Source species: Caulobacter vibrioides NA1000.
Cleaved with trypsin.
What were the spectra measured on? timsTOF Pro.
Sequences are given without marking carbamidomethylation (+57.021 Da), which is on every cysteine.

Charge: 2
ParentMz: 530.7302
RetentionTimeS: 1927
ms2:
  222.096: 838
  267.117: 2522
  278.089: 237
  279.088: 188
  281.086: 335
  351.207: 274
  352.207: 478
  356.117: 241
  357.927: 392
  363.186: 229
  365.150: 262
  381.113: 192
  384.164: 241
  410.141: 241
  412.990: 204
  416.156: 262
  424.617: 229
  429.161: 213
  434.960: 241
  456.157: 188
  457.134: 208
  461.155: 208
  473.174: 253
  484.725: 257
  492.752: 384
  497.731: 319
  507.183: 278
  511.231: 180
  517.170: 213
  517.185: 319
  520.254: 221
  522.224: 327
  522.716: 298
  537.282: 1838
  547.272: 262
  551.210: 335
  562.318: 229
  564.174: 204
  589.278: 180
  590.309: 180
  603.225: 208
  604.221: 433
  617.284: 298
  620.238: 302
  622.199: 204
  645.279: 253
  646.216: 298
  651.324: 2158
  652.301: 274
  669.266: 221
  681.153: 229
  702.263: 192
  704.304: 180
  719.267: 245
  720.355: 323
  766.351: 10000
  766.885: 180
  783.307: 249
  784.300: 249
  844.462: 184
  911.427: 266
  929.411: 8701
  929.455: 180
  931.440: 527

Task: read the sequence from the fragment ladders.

The precursor is at m/z 530.7302, its charge is 2+, and its neutral mass is 1059.446 Da.

With water plus a proton (19.018) as the starting point, the y ladder from the C-terminus reads:
y(n) 351.207: +332.189 = a gap (residues unknown)
y(n) 537.282: +186.075 = W
y(n) 651.324: +114.042 = N
y(n) 766.351: +115.027 = D
y(n) 929.411: +163.060 = Y
Difference between MH+ and the last y ion: 131.04 = M

Result: MYDNW<332.189>, incomplete where a mass is shown.

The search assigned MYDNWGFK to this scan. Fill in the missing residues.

GFK weighs 332.185, for the gap of 332.189.
Whole peptide: calculated 1059.448 Da, measured 1059.446.

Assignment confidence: confident
Peak labels: 766.351 [y6] | 929.411 [y7] | 267.117 [a2] | 651.324 [y5] | 537.282 [y4] | 522.224 [parent-NH3++] | 351.207 [y3] | 416.156 [int(DNW)] | 473.174 [int(DNWG)] | 410.141 [b3] | 520.254 [y4-NH3]